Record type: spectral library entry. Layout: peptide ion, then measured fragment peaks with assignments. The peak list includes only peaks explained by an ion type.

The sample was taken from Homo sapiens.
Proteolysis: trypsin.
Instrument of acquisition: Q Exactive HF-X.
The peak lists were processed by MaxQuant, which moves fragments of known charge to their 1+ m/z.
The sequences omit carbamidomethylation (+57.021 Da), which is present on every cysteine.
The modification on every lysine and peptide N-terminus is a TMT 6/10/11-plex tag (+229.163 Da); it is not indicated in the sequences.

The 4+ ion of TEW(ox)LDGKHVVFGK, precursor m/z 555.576
    102.055; 6 <Imm-E>
    110.071; 93 <Imm-H>
    120.081; 24 <Imm-F>
    159.092; 3 <Imm-W>
    229.118; 3 <int(LD)>
    230.170; 100 <tag ion>
    331.218; 7 <b1>
    376.276; 24 <y1>
    415.286; 7 <y2-18>
    432.265; 4 <a2>
    433.297; 24 <y2>
    460.261; 24 <b2>
    530.314; 6 <int(DGK)>
    580.366; 28 <y3>
    662.336; 17 <b3>
    679.435; 12 <y4>
    890.445; 10 <b5>
    1276.734; 26 <a7>
    1304.726; 31 <b7>
    1413.788; 7 <a8>
    1441.784; 5 <b8>
Match probability: 90%